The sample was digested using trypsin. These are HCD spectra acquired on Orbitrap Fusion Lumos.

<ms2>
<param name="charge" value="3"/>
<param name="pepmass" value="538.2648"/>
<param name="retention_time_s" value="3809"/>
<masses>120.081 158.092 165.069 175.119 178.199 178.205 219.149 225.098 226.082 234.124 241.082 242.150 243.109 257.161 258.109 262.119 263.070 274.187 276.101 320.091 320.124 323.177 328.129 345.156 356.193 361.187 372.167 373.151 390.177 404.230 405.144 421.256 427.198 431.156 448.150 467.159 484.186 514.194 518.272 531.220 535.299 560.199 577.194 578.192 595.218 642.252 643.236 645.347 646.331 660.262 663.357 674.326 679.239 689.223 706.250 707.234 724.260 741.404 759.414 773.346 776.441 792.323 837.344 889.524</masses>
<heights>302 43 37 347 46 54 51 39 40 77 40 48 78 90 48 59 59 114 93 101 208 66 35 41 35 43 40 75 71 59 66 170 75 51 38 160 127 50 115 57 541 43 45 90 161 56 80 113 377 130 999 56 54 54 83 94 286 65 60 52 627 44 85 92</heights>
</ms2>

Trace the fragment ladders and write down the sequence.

Precursor neutral mass is 1611.773 Da (m/z 538.2648, charge state 3+).

y series, read from the C-terminus, starting from water plus a proton (19.018):
y1 175.119: +156.101 = R
y2 274.187: +99.068 = V
y3 421.256: +147.069 = F
y4 535.299: +114.043 = N
y5 663.357: +128.058 = Q
y6 776.441: +113.084 = L/I
y7 889.524: +113.083 = L/I
Whole peptide (MH+) minus the last y ion: 723.26 = residues left unassigned

b ladder from the N-terminus, baseline proton = 1.007:
b? 320.124: +319.117 = residues left unassigned
b? 467.159: +147.035 = M(+15.99)
b? 595.218: +128.059 = Q
b? 724.260: +129.042 = E
b? 837.344: +113.084 = L/I

Reading, N- to C-terminus: [319.117]M(ox)QELLQNFVR (unresolved stretches are given as masses). Leu and Ile weigh the same, so both are written L.

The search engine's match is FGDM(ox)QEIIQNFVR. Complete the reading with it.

319.117: FGD, 319.117 by calculation
Calculated mass 1611.772 Da; observed 1611.773 Da.

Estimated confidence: confident
Assigned peaks:
y1 175.12
y2 274.19
y3 421.26
y4 535.30
y5 663.36
y6 776.44
y7 889.52
b3 320.12
b4 467.16
b5 595.22
b6 724.26
b7 837.34
y1-NH3 158.09
y2-NH3 257.16
y3-NH3 404.23
y4-NH3 518.27
y5-NH3 646.33
y6-NH3 759.41
b5-CH4SO 531.22
b5-NH3 578.19
b6-CH4SO 660.26
b6-H2O 706.25
b6-NH3 707.23
b7-CH4SO 773.35
int NF-CO 234.12
int IQ 242.15
int QN 243.11
int QE 258.11
int NF 262.12
int DM(ox) 263.07
int M(ox)Q 276.10
int GDM(ox) 320.09
int IQN 356.19
int NFV 361.19
int QNF 390.18
int M(ox)QE 405.14
int GDM(ox)Q 448.15
immonium F 120.08